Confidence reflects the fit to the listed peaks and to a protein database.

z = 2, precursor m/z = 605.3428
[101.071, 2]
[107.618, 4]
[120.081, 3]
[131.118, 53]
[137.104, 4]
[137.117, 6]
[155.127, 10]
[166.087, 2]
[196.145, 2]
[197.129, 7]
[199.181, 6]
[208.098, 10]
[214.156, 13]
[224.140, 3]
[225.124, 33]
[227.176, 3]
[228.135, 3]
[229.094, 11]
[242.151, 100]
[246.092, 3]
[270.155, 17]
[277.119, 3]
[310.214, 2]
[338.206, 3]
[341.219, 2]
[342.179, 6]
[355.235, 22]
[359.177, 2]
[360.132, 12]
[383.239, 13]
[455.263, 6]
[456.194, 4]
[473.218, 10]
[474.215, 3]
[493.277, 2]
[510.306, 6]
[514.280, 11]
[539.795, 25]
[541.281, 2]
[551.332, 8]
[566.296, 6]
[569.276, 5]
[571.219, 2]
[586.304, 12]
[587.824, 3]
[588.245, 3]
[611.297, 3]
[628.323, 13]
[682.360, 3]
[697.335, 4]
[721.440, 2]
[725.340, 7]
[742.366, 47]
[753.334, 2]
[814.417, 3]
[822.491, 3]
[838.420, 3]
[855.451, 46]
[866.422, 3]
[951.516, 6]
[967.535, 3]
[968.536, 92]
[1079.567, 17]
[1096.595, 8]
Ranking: {"IQLINNMLDK[+8.0142]": 0.99}
Chemical formula: C46[13C]6H92N12[15N]2O16S | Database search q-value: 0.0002 | Order not shown by the fragments: none
Peaks accounted for: 242.151 is b2, 968.536 is y8, 742.366 is y6, 855.451 is y7, 225.124 is b2-NH3, 539.795 is y9-H2O(2+), 355.235 is b3, 1079.567 is y9-NH3, 270.155 is y2, 383.239 is y3, 214.156 is a2, 628.323 is y5, 360.132 is internal-NNM, 229.094 is internal-NN, 514.280 is y4, 473.218 is internal-INNM, 155.127 is y1, 1096.595 is y9, 725.340 is y6-NH3, 951.516 is y8-NH3, 455.263 is internal-LINN, 137.117 is y1-H2O, 342.179 is internal-INN, 199.181 is internal-LI-CO, 228.135 is internal-IN, 838.420 is y7-NH3, 227.176 is internal-LI, 611.297 is y5-NH3, 224.140 is b2-H2O, 338.206 is b3-NH3, 246.092 is internal-NM, 101.071 is immonium Q, 359.177 is internal-NML, 341.219 is internal-LIN

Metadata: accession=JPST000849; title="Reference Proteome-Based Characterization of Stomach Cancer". In terms of species, the sample is from Homo sapiens. Sample conditions: strain: SNU-16; material: cells; health: stomach cancer; fraction: fraction 6. Peptides were generated by digestion with trypsin. Measured on Q Exactive (HCD).